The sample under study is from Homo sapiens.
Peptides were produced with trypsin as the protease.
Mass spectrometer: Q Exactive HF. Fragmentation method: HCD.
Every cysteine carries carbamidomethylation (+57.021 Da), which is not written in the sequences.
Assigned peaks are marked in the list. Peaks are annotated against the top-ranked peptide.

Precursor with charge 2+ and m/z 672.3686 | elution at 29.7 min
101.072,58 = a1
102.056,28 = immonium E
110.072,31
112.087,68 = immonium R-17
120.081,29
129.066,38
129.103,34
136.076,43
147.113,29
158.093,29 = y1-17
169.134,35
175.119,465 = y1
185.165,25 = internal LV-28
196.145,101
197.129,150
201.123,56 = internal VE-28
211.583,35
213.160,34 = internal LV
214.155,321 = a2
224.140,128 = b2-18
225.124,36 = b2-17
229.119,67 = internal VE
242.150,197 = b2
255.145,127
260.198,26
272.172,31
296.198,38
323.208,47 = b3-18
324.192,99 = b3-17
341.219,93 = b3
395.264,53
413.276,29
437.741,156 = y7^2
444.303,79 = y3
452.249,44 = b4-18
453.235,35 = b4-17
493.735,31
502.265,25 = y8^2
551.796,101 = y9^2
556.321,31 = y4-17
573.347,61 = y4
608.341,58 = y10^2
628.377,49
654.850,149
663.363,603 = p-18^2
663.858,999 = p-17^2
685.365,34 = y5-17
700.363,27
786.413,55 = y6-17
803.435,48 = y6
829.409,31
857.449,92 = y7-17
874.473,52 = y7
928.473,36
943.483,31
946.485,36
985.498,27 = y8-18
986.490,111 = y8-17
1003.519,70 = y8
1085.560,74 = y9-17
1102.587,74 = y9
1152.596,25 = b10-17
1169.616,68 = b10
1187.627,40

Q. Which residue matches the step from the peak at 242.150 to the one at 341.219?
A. The residue matching the gap of 99.069 is valine (V), residue mass 99.068.

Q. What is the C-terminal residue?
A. Arginine, i.e. R.

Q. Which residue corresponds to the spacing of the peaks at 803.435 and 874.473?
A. The match is alanine (A): gap 71.038, residue mass 71.037.

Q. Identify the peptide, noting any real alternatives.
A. QLVEATEELRR
Match confidence: 99%

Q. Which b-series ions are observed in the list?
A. b2, b3 and b10.

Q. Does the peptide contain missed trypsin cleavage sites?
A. Missed after R10; count 1.